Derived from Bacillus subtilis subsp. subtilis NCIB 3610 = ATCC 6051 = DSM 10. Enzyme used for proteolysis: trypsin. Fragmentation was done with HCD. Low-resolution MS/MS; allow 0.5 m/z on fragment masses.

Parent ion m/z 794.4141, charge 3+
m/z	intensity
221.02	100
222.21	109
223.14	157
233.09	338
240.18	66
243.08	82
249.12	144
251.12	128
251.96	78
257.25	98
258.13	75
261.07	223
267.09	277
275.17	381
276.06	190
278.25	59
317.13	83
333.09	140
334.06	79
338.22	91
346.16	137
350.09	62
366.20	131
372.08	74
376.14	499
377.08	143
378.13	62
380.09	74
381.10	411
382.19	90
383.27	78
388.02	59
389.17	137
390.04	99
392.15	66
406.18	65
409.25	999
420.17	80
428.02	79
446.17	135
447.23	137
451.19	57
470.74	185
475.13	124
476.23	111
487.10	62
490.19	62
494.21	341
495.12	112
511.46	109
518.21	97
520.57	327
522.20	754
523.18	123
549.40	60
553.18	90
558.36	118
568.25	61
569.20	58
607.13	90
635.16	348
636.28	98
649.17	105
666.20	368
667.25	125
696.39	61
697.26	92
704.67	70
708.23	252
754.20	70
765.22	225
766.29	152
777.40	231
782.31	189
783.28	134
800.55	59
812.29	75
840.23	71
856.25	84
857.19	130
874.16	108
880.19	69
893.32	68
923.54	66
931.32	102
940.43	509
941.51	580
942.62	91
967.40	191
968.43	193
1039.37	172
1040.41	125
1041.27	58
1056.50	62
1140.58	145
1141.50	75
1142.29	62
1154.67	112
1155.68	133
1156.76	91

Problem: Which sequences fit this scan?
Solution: {"AAEHILFGQPYDVPERPADKK": 0.99}

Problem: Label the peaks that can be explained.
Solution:
y2: 275.17
y5: 558.36
y8: 940.43
y8^2+: 470.74
y9: 1039.37
y10: 1154.67
y14^2+: 800.55
y15^2+: 874.16
y20^2+: 1155.68
b4: 409.25
b5: 522.20
b6: 635.16
b7: 782.31
b8^2+: 420.17
b9: 967.40
y3-H2O: 372.08
y6-H2O: 696.39
a4: 381.10
a5: 494.21
b5 isotope: 523.18
b6 isotope: 636.28
y9 isotope: 1040.41

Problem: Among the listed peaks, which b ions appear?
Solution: b4, b5, b6, b7, b8 and b9.

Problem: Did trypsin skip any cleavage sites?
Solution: 1 in total, after K20.